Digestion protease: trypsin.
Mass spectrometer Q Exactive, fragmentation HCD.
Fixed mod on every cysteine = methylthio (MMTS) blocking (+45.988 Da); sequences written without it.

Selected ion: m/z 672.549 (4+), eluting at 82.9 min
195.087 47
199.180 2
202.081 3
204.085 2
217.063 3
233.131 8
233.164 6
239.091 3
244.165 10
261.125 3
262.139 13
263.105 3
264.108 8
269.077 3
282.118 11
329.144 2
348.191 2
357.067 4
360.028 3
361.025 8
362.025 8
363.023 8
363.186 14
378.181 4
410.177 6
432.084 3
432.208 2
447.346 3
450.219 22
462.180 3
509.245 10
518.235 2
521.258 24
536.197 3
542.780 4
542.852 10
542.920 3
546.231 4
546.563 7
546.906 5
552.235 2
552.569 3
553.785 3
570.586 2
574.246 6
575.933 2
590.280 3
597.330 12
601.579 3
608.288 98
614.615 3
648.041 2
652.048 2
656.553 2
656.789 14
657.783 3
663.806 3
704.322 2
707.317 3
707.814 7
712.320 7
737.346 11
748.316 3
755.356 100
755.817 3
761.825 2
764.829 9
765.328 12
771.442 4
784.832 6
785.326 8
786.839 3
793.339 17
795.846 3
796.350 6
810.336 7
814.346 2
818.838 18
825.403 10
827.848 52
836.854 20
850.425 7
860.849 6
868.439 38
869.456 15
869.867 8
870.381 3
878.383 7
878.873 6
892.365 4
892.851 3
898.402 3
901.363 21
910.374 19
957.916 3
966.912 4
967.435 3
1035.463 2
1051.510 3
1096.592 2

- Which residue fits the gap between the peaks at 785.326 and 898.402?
  A gap of 113.076 fits leucine or isoleucine (L/I), residue mass 113.084.

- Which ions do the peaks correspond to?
  262.139 y_2 +DK, 363.186 y_3 +T, 450.219 y_4 +S, 521.258 y_5 +A, 608.288 y_6 +S, 755.356 y_7 +F, 378.181 y_7++, 868.439 y_8 +L, 195.087 b_2 +GH, 282.118 b_3 +S, 410.177 b_5 +GA, 509.245 b_6 +V, 785.326 b_8 +M[Oxidation]E, 898.402 b_9 +L, 1035.463 b_10 +H, 518.235 b_10++, 656.789 b_12++ +YN, 707.317 b_13++ +T, 764.829 b_14++ +D, 793.339 b_15++ +G, 836.854 b_16++ +S, 910.374 b_17++ +M[Oxidation], 966.912 b_18++ +L, 432.208 y_4-H2O, 590.280 y_6-H2O, 737.346 y_7-H2O, 850.425 y_8-H2O, 264.108 b_3-H2O, 755.817 b_14-H2O++, 784.832 b_15-NH3++, 827.848 b_16-H2O++, 901.363 b_17-H2O++, 957.916 b_18-H2O++, 233.131 int. M[Oxidation]L-CO, 261.125 int. M[Oxidation]L, 348.191 int. LFS, 765.328 b_14++ M+1

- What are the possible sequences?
  GHSGAVM[Oxidation]ELHYNTDGSM[Oxidation]LFSASTDK (99%)